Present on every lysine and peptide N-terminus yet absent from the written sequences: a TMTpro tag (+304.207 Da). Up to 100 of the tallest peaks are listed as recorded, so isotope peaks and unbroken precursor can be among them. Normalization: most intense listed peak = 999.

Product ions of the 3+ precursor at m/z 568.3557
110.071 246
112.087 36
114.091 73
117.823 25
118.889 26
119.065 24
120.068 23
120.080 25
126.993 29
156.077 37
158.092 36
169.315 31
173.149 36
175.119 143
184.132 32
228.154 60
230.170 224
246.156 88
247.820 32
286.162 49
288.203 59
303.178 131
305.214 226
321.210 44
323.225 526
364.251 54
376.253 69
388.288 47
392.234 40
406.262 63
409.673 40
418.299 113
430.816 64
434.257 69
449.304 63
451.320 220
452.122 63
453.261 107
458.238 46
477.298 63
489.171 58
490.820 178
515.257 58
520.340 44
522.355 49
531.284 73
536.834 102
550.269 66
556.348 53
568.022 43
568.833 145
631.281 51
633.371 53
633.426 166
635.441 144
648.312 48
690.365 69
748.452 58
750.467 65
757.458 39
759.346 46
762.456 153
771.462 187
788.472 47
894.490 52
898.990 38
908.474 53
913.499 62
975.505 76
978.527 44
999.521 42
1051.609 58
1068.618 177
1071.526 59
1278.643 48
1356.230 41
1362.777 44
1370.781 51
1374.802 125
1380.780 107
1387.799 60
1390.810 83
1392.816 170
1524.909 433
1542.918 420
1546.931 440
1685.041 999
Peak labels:
whole tag 305.214
y1 451.320
b4 1068.618
y3 635.441
y4 750.467
b1 406.262
b3^2 477.298
y2 522.355
Assignment: TKDDLAK (confidence 0.90)
Chemical formula: C57[13C]21H134N12[15N]6O22
Monoisotopic mass: 1702.0447 Da
Backbone bonds with an ion: 5 of 6
Neutral mass: 1702.045 Da

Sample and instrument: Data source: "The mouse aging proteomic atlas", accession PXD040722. The sample was taken from Mus musculus. Conditions of this sample: strain: C57BL/6J; genotype: wild type; mixed in run: ages 6, 15, 24 and 30 months. Digestion of the proteins employed trypsin. The instrument was Orbitrap Fusion Lumos.